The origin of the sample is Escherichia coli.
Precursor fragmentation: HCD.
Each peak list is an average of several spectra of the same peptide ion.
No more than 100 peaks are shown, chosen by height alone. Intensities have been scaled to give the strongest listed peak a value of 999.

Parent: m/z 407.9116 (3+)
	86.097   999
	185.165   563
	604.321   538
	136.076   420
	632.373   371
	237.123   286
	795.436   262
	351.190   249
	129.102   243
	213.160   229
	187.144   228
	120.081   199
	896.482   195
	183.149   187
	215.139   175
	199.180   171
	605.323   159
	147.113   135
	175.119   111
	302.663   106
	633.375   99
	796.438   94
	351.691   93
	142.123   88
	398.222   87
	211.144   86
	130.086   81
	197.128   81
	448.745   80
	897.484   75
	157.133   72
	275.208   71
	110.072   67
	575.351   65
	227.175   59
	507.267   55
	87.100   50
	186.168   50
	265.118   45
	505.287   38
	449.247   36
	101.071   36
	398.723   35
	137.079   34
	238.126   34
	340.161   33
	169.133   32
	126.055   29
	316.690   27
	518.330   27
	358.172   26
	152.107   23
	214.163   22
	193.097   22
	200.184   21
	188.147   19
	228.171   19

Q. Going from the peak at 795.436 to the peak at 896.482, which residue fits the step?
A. The gap is 101.046, which matches threonine (T), residue mass 101.048.

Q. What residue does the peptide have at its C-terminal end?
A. Lysine, i.e. K.

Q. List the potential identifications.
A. VLITYGGGSVKK - high, 99%

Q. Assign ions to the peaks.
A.
86.097 imm(L/I)
87.100 imm(L/I) isotope
129.102 y1-H2O
130.086 y1-NH3
136.076 imm(Y)
137.079 imm(Y) isotope
147.113 y1
185.165 a2
186.168 a2 isotope
187.144 IT-CO internal
188.147 IT-CO internal isotope
197.128 IT-H2O internal
199.180 LI-CO internal
200.184 LI-CO internal isotope
213.160 b2
214.163 b2 isotope
215.139 IT internal
227.175 LI internal
228.171 VK internal
237.123 TY-CO internal
238.126 TY-CO internal isotope
265.118 TY internal
275.208 y2
316.690 y7++
398.222 y8++
398.723 y8++ isotope
448.745 y9++
449.247 y9++ isotope
505.287 y10++
518.330 y5
575.351 y6
632.373 y7
633.375 y7 isotope
795.436 y8
796.438 y8 isotope
896.482 y9
897.484 y9 isotope